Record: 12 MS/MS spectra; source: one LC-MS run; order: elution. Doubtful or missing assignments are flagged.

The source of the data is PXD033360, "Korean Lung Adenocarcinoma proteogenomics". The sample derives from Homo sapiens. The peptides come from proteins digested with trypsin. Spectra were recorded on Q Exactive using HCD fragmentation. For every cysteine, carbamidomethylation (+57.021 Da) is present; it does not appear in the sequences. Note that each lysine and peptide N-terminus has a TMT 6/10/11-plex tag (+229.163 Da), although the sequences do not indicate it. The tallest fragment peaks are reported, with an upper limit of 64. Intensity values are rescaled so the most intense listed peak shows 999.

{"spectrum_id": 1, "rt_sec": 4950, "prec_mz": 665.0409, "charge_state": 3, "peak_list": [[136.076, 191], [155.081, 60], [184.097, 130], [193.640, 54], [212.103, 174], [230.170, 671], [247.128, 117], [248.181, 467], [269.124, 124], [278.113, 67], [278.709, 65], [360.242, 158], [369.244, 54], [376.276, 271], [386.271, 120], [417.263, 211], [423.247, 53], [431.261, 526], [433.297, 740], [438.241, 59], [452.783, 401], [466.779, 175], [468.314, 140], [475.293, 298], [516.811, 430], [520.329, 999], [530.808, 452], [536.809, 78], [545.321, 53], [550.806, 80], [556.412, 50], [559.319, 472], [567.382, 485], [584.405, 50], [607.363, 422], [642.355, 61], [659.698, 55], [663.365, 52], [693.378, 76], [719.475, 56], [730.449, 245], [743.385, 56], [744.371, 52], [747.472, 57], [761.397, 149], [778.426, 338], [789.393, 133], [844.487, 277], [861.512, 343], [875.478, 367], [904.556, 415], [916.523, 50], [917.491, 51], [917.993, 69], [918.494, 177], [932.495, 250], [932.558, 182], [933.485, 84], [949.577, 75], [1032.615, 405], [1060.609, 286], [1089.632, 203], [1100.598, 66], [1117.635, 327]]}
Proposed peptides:
* RVVYNAQGPNGSSGK picked at isotope +1	high, 99%
Mods: only the fixed ones | Monoisotopic mass: 1991.0954 Da
Explained peaks: y3 = 520.329; y2 = 433.297; tag ion = 230.170; b5^2 = 431.261; b3-NH3 = 567.382; b8^2 = 559.319; b7^2 = 530.808; y4 = 607.363; a6 = 904.556; a7 = 1032.615; y7 = 875.478; b5 = 861.512; y6 = 778.426; b8 = 1117.635; b7 = 1060.609; b5-NH3 = 844.487; y1 = 376.276; y8 = 932.495; b4-NH3 = 730.449; a8 = 1089.632; immonium Y = 136.076; b6 = 932.558; b6^2 = 466.779; int. PN = 212.103; y6-NH3 = 761.397; b2-NH3 = 468.314; int. GPN = 269.124; b1 = 386.271; b8-NH3^2 = 550.806; b11^2 = 693.378; int. YN = 278.113; b8-NH3 = 1100.598; int. GP = 155.081; y7^2 = 438.241; b4 = 747.472; a4 = 719.475; b1^2 = 193.640; b3 = 584.405; a3 = 556.412

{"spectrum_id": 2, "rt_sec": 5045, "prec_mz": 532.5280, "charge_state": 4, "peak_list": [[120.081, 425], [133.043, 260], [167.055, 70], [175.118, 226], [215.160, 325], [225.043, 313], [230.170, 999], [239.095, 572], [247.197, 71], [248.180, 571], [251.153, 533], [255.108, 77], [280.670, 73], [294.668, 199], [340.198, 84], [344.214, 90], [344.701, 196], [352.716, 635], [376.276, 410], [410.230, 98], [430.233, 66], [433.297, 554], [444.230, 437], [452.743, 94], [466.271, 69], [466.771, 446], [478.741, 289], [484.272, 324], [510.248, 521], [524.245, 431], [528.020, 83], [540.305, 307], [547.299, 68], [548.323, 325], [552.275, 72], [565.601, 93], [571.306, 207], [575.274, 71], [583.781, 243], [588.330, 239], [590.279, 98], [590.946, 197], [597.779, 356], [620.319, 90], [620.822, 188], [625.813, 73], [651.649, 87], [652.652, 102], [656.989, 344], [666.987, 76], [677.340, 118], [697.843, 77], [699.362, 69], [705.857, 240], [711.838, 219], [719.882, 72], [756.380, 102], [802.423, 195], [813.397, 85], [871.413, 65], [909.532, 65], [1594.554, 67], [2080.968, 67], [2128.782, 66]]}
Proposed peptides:
* RDSQGNCFIDRDGK picked at isotope +1	high, 99%
Mods: only the fixed ones | Monoisotopic mass: 2125.0740 Da
Explained peaks: tag ion = 230.170; y4^2 = 352.716; y2 = 433.297; b2^2 = 251.153; y6^2 = 466.771; b6^2 = 444.230; b7^2 = 524.245; immonium F = 120.081; y1 = 376.276; b8^2 = 597.779; y3 = 548.323; b2-NH3 = 484.272; y7^2 = 540.305; immonium C(cam) = 133.043; y10^2 = 705.857; b3 = 588.330; b10^2 = 711.838; b3-NH3 = 571.306; b3^2 = 294.668; y5-NH3 = 802.423; y8^2 M+1 = 620.822; y9^2 = 677.340; b5-NH3 = 756.380; y5^2 = 410.230; y8^2 = 620.319; y12^2 = 813.397; parent-NH3^4 = 528.020; b4-NH3 = 699.362

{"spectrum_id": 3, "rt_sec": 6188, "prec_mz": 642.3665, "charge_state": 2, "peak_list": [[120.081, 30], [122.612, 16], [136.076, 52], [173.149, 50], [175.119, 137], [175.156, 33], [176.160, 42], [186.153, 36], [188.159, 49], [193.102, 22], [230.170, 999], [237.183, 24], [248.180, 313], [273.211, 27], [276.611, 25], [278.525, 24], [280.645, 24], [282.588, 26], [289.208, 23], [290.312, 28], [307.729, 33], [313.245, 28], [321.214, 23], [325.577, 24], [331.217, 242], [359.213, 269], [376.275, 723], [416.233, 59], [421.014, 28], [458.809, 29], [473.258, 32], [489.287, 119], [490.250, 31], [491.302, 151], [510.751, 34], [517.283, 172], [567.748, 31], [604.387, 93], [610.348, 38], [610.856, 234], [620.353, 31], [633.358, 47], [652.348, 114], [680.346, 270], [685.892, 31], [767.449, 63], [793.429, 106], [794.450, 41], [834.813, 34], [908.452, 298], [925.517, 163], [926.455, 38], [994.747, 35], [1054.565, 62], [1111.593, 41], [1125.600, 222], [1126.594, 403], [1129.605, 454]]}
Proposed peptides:
* EGTYIDK	fairly high, 90%
* EGTYLDK	very low, 5%
Mods: only the fixed ones | Monoisotopic mass: 1282.7175 Da | Precursor error: +0.8 ppm
Explained peaks (top candidate): tag ion = 230.170; y1 = 376.275; b6 = 908.452; b4 = 680.346; b1 = 359.213; a1 = 331.217; b3 = 517.283; y6 = 925.517; y2 = 491.302; a3 = 489.287; a4 = 652.348; b5 = 793.429; y3 = 604.387; y4 = 767.449; b2 = 416.233; immonium Y = 136.076; parent-H2O^2 = 633.358

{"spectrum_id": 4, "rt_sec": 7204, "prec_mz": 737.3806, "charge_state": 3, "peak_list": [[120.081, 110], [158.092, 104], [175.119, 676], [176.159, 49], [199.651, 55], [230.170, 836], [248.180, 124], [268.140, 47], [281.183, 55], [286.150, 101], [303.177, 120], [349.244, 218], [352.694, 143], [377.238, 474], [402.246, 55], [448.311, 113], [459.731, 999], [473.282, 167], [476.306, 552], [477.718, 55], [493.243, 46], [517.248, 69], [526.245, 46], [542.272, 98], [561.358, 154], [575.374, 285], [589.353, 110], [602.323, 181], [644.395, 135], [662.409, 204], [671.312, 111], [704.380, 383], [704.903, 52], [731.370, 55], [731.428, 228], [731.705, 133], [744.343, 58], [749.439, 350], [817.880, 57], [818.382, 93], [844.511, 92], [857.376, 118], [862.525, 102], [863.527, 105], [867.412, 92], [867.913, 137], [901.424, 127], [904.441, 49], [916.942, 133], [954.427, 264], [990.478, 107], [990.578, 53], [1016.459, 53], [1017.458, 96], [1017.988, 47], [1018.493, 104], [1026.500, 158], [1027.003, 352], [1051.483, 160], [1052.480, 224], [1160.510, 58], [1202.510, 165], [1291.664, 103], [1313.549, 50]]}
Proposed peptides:
* FVVSSLQGEDCREAVQR picked at isotope +1	high, 99%
Mods: only the fixed ones | Monoisotopic mass: 2208.1160 Da
Explained peaks: y7^2 = 459.731; tag ion = 230.170; y1 = 175.119; b2 = 476.306; b1 = 377.238; b5 = 749.439; b3 = 575.374; b5-H2O = 731.428; a1 = 349.244; b4 = 662.409; y5 = 602.323; y4 = 473.282; y10-NH3 = 1202.510; y15^2 M+1 = 867.913; b4-H2O = 644.395; parent-NH3^3 M+1 = 731.705; y16^2 = 916.942; y7-NH3 = 901.424; y2 = 303.177; a2 = 448.311; immonium F = 120.081; b6 M+1 = 863.527; y1-NH3 = 158.092; b10 = 1291.664; b6 = 862.525; y2-NH3 = 286.150; y8-NH3 M+1 = 1017.458; y14^2 M+1 = 818.382; y15^2 = 867.412; b6-H2O = 844.511; y8^2 = 517.248; y14^2 = 817.880; parent-NH3^3 = 731.370; y3 = 402.246; b7 = 990.578; y8-NH3 = 1016.459; b14^2 = 904.441

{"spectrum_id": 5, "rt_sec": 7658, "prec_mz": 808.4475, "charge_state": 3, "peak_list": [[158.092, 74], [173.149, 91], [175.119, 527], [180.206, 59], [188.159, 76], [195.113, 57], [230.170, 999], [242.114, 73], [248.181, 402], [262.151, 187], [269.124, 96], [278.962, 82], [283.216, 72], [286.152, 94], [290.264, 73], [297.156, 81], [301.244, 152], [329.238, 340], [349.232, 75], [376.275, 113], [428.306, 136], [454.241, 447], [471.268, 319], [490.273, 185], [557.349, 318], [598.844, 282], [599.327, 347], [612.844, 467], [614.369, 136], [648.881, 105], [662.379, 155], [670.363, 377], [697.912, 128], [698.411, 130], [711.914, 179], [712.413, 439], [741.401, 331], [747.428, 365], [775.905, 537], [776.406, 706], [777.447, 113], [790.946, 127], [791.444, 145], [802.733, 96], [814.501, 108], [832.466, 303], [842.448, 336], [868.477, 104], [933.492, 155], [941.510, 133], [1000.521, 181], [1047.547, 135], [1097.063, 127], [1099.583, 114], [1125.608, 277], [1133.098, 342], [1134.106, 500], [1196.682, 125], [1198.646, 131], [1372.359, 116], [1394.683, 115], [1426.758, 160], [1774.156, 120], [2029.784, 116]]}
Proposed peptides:
* VVEGPREVEVVASTAAGAPAQR picked at isotope +1	high, 99%
Mods: only the fixed ones | Monoisotopic mass: 2421.3179 Da
Explained peaks: tag ion = 230.170; y1 = 175.119; b9^2 = 612.844; y4-NH3 = 454.241; b11^2 M+1 = 712.413; y7 = 670.363; b12^2 = 747.428; y6 = 599.327; b1 = 329.238; y9 = 842.448; y8 = 741.401; y4 = 471.268; b3 = 557.349; b14-H2O^2 = 832.466; b7-NH3^2 = 490.273; y11 = 1000.521; b11^2 = 711.914; y15 = 1426.758; y19^2 = 933.492; b10^2 = 662.379; a1 = 301.244; b13^2 M+1 = 791.444; b4 = 614.369; b2 = 428.306; y21^2 = 1047.547; y13 = 1198.646; b13^2 = 790.946; y12 = 1099.583; b15-NH3^2 = 868.477; y2-NH3 = 286.152; int. PAQ = 297.156; y1-NH3 = 158.092

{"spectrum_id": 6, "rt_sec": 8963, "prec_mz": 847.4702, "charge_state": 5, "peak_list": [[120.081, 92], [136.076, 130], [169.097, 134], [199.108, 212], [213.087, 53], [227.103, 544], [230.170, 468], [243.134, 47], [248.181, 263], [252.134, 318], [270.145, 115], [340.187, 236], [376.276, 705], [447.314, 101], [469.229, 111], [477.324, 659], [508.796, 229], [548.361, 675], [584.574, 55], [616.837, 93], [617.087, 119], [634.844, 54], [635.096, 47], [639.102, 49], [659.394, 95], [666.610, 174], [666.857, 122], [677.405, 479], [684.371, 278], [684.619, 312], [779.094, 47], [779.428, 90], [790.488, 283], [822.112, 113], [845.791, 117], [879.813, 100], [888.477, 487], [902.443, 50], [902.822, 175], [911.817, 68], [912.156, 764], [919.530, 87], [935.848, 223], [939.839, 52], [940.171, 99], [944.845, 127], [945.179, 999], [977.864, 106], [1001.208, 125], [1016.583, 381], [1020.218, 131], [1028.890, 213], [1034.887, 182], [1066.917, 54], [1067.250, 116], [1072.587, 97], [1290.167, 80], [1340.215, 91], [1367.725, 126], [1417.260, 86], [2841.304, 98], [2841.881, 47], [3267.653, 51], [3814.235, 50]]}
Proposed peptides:
* GTQGAEEVLRAHEEQLKEAQAVPATLPELEATK picked at isotope +2	high, 99%
Mods: only the fixed ones | Monoisotopic mass: 4230.3105 Da
Explained peaks: b22^3 = 945.179; b21^3 = 912.156; y1 = 376.276; y3 = 548.361; y2 = 477.324; int. PE = 227.103; b20^3 = 888.477; y4 = 677.405; tag ion = 230.170; y7 = 1016.583; int. PAT-H2O = 252.134; y5 = 790.488; int. LPE = 340.187; y7^2 = 508.796; int. PE-CO = 199.108; b25^3 = 1034.887; int. PA = 169.097; b21^2 = 1367.725; b24^3 = 1001.208; b19^3 = 845.791; int. PAT = 270.145; b18^3 = 822.112; int. PELE = 469.229; b26^3 = 1072.587; y4-H2O = 659.394; b17^3 M+1 = 779.428; y6 = 919.530; b22^2 = 1417.260; b7 = 902.443; b17^3 = 779.094; int. EL = 243.134

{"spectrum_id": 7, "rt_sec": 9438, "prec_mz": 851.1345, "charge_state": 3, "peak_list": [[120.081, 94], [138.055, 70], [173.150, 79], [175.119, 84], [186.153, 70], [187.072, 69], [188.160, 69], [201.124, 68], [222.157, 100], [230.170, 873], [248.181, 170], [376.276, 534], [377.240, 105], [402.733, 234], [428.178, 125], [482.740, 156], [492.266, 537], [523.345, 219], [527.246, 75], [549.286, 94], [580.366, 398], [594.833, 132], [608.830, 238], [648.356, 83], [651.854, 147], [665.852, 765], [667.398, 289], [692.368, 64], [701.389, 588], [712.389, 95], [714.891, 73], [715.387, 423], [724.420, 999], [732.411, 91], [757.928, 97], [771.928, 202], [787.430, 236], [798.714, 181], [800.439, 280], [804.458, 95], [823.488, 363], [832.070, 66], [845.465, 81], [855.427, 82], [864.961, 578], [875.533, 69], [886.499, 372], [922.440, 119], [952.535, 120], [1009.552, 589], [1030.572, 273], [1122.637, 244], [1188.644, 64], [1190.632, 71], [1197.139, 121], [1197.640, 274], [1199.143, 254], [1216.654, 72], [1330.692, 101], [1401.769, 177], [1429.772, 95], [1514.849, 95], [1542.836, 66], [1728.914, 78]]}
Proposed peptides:
* FDGVRVPSENVLGEVGSGFK	high, 99%
Mods: only the fixed ones | Monoisotopic mass: 2550.3848 Da | Precursor error: -1.2 ppm
Explained peaks: y5 = 724.420; tag ion = 230.170; b10^2 = 665.852; y8 = 1009.552; b14^2 = 864.961; b2 = 492.266; y1 = 376.276; b11^2 = 715.387; y3 = 580.366; b6-NH3 = 886.499; y6 = 823.488; y4 = 667.398; b13^2 = 800.439; y18^2 = 1030.572; y9 = 1122.637; b9^2 = 608.830; b5-NH3 = 787.430; b5^2 = 402.733; y2 = 523.345; b12^2 = 771.928; a11 = 1401.769; int. PSEN = 428.178; y7 = 952.535; b1 = 377.240; b10 = 1330.692; a12 = 1514.849; b11 = 1429.772; b5 = 804.458; b3 = 549.286; immonium F = 120.081; b4 = 648.356; parent-NH3^3 = 845.465; b14 = 1728.914; int. PSENV = 527.246; b9 = 1216.654; int. GE = 187.072; b12 = 1542.836

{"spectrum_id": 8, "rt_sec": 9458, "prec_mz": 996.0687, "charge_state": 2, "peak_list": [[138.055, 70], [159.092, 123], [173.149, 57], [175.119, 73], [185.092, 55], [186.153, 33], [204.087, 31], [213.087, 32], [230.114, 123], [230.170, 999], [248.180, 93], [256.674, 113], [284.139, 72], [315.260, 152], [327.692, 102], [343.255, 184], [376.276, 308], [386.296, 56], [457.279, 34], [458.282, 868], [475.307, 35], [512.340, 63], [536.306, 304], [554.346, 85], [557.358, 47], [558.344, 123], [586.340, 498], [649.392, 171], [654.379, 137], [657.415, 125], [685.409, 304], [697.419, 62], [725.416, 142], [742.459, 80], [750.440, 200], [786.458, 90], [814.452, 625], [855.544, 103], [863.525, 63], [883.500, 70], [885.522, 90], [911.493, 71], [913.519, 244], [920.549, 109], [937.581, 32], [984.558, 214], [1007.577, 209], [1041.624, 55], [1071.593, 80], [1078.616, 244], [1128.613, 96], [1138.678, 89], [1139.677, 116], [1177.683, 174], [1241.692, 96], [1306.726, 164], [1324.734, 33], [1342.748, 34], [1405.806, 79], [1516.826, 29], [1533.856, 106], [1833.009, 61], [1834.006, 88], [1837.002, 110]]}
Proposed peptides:
* LDQVEVASGLTLCK	high, 99%
Mods: only the fixed ones | Monoisotopic mass: 1990.1175 Da | Precursor error: +2.7 ppm
Explained peaks: tag ion = 230.170; b2 = 458.282; b5 = 814.452; b3 = 586.340; y1 = 376.276; y2 = 536.306; b4 = 685.409; b6 = 913.519; y8 = 1078.616; b7 = 984.558; y7 = 1007.577; y4 = 750.440; b1 = 343.255; y9 = 1177.683; y3 = 649.392; y10 = 1306.726; a1 = 315.260; a4 = 657.415; a3 = 558.344; y6 = 920.549; y12 = 1533.856; b9 = 1128.613; b10 = 1241.692; a5 = 786.458; a6 = 885.522; b8 = 1071.593; y11 = 1405.806; y5 = 863.525; b11 = 1342.748; b11-H2O = 1324.734; y12-NH3 = 1516.826

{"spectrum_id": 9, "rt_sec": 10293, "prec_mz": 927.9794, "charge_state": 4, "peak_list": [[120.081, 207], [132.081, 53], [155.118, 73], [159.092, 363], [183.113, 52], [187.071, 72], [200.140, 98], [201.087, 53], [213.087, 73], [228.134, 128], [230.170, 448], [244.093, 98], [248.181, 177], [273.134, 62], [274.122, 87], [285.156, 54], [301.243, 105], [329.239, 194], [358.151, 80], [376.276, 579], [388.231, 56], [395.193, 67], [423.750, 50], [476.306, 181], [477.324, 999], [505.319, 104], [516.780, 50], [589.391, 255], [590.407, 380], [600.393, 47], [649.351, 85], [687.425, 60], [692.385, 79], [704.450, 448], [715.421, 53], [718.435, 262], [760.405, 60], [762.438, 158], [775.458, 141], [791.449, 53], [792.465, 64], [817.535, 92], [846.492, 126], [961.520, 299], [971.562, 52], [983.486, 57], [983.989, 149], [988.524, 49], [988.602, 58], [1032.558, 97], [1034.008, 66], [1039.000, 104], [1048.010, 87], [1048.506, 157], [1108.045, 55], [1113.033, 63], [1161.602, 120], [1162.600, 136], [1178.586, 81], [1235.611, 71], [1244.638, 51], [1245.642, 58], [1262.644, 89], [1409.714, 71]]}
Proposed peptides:
* VFIEGADAETFSEGEM(ox)VTFINWGNLNITK picked at isotope +2	medium, 70%
* VFIEGADAETFSEGEMVTFINW(ox)GNLNITK picked at isotope +2	very low, 15%
Explained peaks (top candidate): y2 = 477.324; y1 = 376.276; tag ion = 230.170; y4 = 704.450; y3 = 590.407; immonium W = 159.092; b7 = 961.520; b4 = 718.435; b3 = 589.391; immonium F = 120.081; b1 = 329.239; b2 = 476.306; b5 = 775.458; b9 M+1 = 1162.600; int. IN = 228.134; b6 = 846.492; b9 = 1161.602; a1 = 301.243; int. IN-CO = 200.140; int. GAD = 244.093; b8 = 1032.558; y5 = 817.535; b10 = 1262.644; int. NWG = 358.151; int. EG = 187.071; b11 = 1409.714; y4-NH3 = 687.425; b10-H2O M+1 = 1245.642; y7 = 988.602; int. GNL = 285.156; int. AE = 201.087; b10-H2O = 1244.638

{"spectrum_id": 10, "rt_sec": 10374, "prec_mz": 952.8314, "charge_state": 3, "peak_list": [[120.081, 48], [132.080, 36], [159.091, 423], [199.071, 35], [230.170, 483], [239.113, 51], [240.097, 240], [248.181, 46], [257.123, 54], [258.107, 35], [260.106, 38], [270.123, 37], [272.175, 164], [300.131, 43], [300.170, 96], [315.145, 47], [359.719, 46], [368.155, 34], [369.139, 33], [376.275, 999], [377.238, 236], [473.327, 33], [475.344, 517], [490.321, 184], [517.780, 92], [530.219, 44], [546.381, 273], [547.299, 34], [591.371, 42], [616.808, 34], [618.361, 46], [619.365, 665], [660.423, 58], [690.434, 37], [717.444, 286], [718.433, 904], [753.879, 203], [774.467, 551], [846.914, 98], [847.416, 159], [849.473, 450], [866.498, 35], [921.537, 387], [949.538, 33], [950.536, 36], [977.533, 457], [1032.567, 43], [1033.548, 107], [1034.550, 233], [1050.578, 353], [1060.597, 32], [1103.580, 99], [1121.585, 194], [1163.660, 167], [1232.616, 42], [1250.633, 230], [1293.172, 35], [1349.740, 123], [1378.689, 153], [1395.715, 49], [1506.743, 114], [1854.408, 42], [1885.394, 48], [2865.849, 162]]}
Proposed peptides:
* FIEVMQGSEQQWIEFGGNAVK picked at isotope +1	high, 99%
Mods: only the fixed ones | Monoisotopic mass: 2854.4729 Da
Explained peaks: y1 = 376.275; b4 = 718.433; b3 = 619.365; y6 = 774.467; y2 = 475.344; tag ion = 230.170; b6 = 977.533; b5 = 849.473; immonium W = 159.091; y7 = 921.537; y8 = 1050.578; y5 = 717.444; y3 = 546.381; int. EQ-H2O = 240.097; b1 = 377.238; b7 = 1034.550; b9 = 1250.633; b8 = 1121.585; b2 = 490.321; y9 = 1163.660; int. WI-CO = 272.175; b10 = 1378.689; y10 = 1349.740; b11 = 1506.743; y8-NH3 = 1033.548; b8-H2O = 1103.580; int. WI = 300.170; y4 = 660.423; int. QQ = 257.123; immonium F = 120.081; int. QW = 315.145; int. GGNA = 300.131; y8-H2O = 1032.567; b9-H2O = 1232.616; a3 = 591.371; int. MQ = 260.106; a4 = 690.434; a6 M+1 = 950.536; int. EQ = 258.107; a6 = 949.538

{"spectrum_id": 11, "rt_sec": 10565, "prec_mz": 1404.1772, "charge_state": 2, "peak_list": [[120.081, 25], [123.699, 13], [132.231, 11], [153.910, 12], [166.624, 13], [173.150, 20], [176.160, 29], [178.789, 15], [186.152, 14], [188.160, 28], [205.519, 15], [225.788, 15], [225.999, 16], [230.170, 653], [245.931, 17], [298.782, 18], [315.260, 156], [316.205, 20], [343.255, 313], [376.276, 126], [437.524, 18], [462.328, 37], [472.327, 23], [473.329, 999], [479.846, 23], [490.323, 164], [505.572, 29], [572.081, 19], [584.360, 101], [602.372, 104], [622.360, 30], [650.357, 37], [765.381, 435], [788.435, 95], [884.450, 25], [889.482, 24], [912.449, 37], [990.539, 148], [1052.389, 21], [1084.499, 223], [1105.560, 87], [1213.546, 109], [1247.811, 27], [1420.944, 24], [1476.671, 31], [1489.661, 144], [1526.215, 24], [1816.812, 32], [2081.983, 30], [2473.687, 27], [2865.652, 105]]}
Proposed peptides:
* LFCDFGDEFEVLDTTGEEPK picked at isotope +1	high, 99%
Mods: only the fixed ones | Monoisotopic mass: 2805.3461 Da
Explained peaks: y2 = 473.329; tag ion = 230.170; b4 = 765.381; b1 = 343.255; b7 = 1084.499; b2 = 490.323; a1 = 315.260; y7 = 990.539; b10 = 1489.661; y1 = 376.276; b8 = 1213.546; y3 = 602.372; y3-H2O = 584.360; y5 = 788.435; y8 = 1105.560; b5 = 912.449; a2 = 462.328; b3 = 650.357; a3 = 622.360; immonium F = 120.081; a5 = 884.450; y6 = 889.482

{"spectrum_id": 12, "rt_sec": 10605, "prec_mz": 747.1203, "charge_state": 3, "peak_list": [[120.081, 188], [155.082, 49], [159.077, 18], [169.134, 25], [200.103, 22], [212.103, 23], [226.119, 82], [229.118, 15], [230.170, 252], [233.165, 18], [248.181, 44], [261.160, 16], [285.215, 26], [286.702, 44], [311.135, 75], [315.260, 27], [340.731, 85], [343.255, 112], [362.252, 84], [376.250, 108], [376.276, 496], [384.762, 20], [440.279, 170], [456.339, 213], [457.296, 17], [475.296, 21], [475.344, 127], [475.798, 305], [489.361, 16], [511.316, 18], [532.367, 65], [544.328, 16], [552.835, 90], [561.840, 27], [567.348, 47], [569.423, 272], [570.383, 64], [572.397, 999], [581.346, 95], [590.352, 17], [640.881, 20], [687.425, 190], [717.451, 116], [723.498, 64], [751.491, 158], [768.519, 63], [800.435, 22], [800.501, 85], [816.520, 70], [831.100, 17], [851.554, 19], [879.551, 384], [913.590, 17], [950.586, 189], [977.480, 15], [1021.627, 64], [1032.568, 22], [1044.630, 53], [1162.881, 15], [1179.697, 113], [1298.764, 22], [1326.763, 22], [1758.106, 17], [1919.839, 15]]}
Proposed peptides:
* LLLE(-h2o)AQAATGFLLDPVK	fairly high, 90%
Mods: dehydration on E4 | Monoisotopic mass: 2238.3393 Da | Precursor error: -0.1 ppm
Explained peaks: y3 = 572.397; y1 = 376.276; b6 = 879.551; b3 = 569.423; tag ion = 230.170; b2 = 456.339; y4 = 687.425; b7 = 950.586; immonium F = 120.081; b5 = 751.491; y2 = 475.344; b10 = 1179.697; b1 = 343.255; y5 = 800.501; int. E(-h2o)AQ = 311.135; a5 = 723.498; b8 = 1021.627; y3^2 = 286.702; a1 = 315.260; b11 = 1326.763; int. AQ = 200.103; a11 = 1298.764; a6 = 851.554; int. TG = 159.077; int. FL-CO = 233.165; y6^2 = 457.296; y6 = 913.590; int. FL = 261.160; int. LD = 229.118